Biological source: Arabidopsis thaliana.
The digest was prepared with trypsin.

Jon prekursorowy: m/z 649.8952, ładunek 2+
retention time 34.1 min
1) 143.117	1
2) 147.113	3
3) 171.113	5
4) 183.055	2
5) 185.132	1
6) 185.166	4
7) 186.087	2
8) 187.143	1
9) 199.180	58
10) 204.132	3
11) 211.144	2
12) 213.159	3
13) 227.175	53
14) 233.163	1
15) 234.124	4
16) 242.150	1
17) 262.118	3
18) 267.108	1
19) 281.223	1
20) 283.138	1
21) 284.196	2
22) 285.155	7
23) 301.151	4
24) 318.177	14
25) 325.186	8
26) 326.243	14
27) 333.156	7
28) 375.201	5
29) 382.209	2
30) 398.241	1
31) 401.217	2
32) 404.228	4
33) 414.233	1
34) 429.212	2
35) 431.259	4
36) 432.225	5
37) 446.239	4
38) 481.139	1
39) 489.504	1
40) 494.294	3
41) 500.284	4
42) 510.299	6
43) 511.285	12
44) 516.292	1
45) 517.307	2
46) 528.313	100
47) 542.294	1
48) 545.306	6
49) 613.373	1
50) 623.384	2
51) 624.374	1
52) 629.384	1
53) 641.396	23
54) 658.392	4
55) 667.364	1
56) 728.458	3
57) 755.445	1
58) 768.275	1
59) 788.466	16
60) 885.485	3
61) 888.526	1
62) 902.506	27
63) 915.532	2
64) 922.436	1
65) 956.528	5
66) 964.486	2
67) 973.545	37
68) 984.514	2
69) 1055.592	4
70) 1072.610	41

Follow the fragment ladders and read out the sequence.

The precursor at m/z 649.8952 with charge 2+ has a neutral mass of 1297.776 Da.

y ions in order from the C-terminus, measured from water plus a proton (19.018):
y1 147.113: +128.095 = K
y2 204.132: +57.019 = G
y3 318.177: +114.045 = N
y4 431.259: +113.082 = L/I
y5 528.313: +97.054 = P
y6 641.396: +113.083 = L/I
y7 788.466: +147.070 = F
y8 902.506: +114.040 = N
y9 973.545: +71.039 = A
y10 1072.610: +99.065 = V
Last y -> MH+ (whole peptide): 226.17 = maybe L/I + L/I

Start at 1.007 (a proton) and follow the b series from the N-terminus:
b2 227.175: +226.168 = maybe L/I + L/I
b3 326.243: +99.068 = V
b 658.392: +332.149 = a stretch of undetermined residues

Sequence with mass gaps: [226.168]VANFLPLNGK. Any L could be I.

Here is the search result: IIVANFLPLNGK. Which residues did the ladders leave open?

The gap of 226.168 is II, calculated 226.168.
Total: 1297.776 Da calculated, 1297.776 Da from the precursor.

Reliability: 99%
Ion assignments: {"y1": 147.113, "y2": 204.132, "y3": 318.177, "y4": 431.259, "y5": 528.313, "y6": 641.396, "y7": 788.466, "y8": 902.506, "y9": 973.545, "y10": 1072.610, "b2": 227.175, "b3": 326.243, "b6": 658.392, "y3-NH3": 301.151, "y4-NH3": 414.233, "y5-NH3": 511.285, "y6-NH3": 624.374, "y8-NH3": 885.485, "y10-NH3": 1055.592, "b5-NH3": 494.294, "a2": 199.180, "internal VA-CO": 143.117, "internal VA": 171.113, "internal IV-CO": 185.166, "internal AN": 186.087, "internal LP": 211.144, "internal IV": 213.159, "internal NF-CO": 234.124, "internal NF": 262.118, "internal IVA": 284.196, "internal VAN": 285.155, "internal PLN": 325.186, "internal ANF": 333.156, "internal NFL": 375.201, "internal PLNG": 382.209, "internal IVAN": 398.241, "internal VANF": 432.225, "internal ANFL": 446.239}